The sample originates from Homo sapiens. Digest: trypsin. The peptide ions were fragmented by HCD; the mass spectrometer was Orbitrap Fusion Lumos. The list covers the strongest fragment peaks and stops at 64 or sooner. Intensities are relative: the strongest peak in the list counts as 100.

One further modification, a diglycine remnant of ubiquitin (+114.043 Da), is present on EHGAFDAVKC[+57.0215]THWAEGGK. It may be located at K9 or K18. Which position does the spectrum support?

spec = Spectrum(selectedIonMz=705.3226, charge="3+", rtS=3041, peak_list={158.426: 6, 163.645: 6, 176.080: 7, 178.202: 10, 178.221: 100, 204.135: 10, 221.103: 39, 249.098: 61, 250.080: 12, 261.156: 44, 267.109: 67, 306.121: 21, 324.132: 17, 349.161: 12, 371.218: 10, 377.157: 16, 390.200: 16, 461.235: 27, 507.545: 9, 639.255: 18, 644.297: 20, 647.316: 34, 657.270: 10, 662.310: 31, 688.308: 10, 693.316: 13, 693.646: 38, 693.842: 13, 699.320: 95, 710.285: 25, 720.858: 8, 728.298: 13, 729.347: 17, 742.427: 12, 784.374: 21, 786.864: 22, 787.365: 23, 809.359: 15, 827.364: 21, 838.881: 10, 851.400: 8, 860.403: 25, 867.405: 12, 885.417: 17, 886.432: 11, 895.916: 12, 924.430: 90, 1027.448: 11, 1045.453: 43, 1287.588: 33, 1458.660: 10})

For y5 at 461.235, y6 at 647.316 and y9 at 1045.453, K9 gives a match and placement on K18 gives none. The site is K9: EHGAFDAVK[+114.0429]C[+57.0215]THWAEGGK.

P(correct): 99%
Fragment assignments: 204.135 y2, 249.098 b2-H2O, 261.156 y3, 267.109 b2, 306.121 b3-H2O, 324.132 b3, 377.157 b4-H2O, 390.200 y4, 461.235 y5, 639.255 b6-H2O, 644.297 y10++, 647.316 y6, 657.270 b6, 662.310 y17+++, 693.842 y11++, 699.320 precursor-H2O+++, 710.285 b7-H2O, 728.298 b7, 729.347 y12++, 784.374 y7, 786.864 y13++, 787.365 y13++ M+1, 809.359 b8-H2O, 827.364 b8, 851.400 y14-H2O++, 860.403 y14++, 867.405 y8-H2O, 885.417 y8, 895.916 y15++, 924.430 y16++, 1027.448 y9-H2O, 1045.453 y9, 1287.588 y10